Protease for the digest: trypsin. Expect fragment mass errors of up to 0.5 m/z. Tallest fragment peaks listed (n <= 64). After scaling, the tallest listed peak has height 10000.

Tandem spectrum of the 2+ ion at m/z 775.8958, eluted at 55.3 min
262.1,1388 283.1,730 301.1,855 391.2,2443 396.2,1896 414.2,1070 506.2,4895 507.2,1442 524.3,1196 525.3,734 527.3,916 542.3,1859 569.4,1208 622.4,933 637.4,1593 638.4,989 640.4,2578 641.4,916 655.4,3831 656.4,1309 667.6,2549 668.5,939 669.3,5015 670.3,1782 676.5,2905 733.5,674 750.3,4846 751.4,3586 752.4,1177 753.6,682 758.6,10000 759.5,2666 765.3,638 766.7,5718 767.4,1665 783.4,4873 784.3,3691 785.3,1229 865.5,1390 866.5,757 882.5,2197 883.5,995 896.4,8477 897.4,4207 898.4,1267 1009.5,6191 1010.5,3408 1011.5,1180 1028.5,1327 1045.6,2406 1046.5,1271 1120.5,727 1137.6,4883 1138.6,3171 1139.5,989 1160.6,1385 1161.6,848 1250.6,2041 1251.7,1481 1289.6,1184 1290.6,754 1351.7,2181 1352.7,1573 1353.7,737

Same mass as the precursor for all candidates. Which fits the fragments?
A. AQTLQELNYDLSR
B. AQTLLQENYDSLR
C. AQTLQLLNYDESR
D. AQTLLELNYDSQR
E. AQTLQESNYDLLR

Candidate C. The b and y ions that match come to 14 for A, 13 for B, 20 for C, 13 for D and 10 for E.

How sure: 0.99
Ions assigned: y2 = 262.1 | b3-H2O = 283.1 | b3 = 301.1 | y3 = 391.2 | b4-H2O = 396.2 | b4 = 414.2 | y4 = 506.2 | y4 isotope = 507.2 | b5-H2O = 524.3 | b5 = 542.3 | y9^2+ = 569.4 | b6-H2O = 637.4 | b6 = 655.4 | b6 isotope = 656.4 | y5 = 669.3 | y5 isotope = 670.3 | y11^2+ = 676.5 | y6-H2O = 765.3 | precursor-H2O^2+ = 766.7 | y6 = 783.4 | b8-NH3 = 865.5 | b8-NH3 isotope = 866.5 | b8 = 882.5 | b8 isotope = 883.5 | y7 = 896.4 | y7 isotope = 897.4 | y8 = 1009.5 | y8 isotope = 1010.5 | b9-NH3 = 1028.5 | b9 = 1045.6 | b9 isotope = 1046.5 | y9-NH3 = 1120.5 | y9 = 1137.6 | y9 isotope = 1138.6 | b10 = 1160.6 | b10 isotope = 1161.6 | y10 = 1250.6 | y10 isotope = 1251.7 | b11 = 1289.6 | b11 isotope = 1290.6 | y11 = 1351.7 | y11 isotope = 1352.7